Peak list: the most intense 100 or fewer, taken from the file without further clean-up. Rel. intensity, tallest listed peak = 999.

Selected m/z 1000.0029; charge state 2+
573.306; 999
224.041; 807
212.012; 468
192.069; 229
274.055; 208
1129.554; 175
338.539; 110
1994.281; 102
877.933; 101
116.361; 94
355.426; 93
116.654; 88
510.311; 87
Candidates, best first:
  NVTQGEQIPAM[+15.9949]AAVPPTMK: low
Neutral mass: 1997.991 Da
Assigned peaks:
573.306  y5
1129.554  y11

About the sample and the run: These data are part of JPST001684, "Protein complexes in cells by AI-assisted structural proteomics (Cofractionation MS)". The origin of the sample is Bacillus subtilis subsp. subtilis str. 168. Experimental condition: strain: 168. Protease: trypsin. MS/MS acquired on Q Exactive.